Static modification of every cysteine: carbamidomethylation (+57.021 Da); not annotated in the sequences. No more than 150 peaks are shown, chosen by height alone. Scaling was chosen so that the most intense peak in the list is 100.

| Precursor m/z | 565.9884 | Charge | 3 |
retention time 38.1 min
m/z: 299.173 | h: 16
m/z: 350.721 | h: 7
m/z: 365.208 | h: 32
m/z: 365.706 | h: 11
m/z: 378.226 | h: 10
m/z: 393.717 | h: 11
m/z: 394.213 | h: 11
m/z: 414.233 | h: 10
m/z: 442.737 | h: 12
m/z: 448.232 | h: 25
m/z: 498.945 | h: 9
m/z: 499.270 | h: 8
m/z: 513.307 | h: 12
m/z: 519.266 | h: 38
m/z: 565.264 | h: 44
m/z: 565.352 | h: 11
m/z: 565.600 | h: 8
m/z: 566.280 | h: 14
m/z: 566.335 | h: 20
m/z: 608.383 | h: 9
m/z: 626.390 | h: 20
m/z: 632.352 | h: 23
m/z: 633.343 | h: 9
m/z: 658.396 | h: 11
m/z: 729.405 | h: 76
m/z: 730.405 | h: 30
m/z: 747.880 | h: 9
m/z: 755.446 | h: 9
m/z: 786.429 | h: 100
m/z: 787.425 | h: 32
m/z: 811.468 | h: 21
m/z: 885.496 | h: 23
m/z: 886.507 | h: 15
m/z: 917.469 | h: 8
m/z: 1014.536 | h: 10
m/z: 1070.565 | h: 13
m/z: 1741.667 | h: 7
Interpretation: TLAQVLGQVGPLAWSR
Confidence: 0.99
Close rivals: none
Modified residues: none
Formula: C77H126N22O21
Calculated monoisotopic mass: 1694.9468 Da
Error: -2.0 ppm
Cleavages seen: 9 of 15
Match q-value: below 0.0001
Source protein: non-specific serine/threonine protein kinase (MXAN_2680, Q1D8X6)
Protein positions: 116-131
Neutral mass: 1694.943 Da
Peaks accounted for: y7 at 786.429, y6 at 729.405, y4 at 519.266, y6^2 at 365.208, y6 isotope at 730.405, y3 at 448.232, y5 at 632.352, y8 at 885.496, b8 at 811.468, b6 at 626.390, internal AQV at 299.173, y8 isotope at 886.507, y10 at 1070.565, b5 at 513.307, y7^2 at 393.717, y6^2 isotope at 365.706, b4 at 414.233, y12-NH3^2 at 633.343, b6-H2O at 608.383

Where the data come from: The sample is from Myxococcus xanthus DK 1622. Experimental condition: strain: DK1622 background; material: cells. The peptides come from proteins digested with trypsin. How were the spectra acquired? On Orbitrap Exploris 480, using HCD.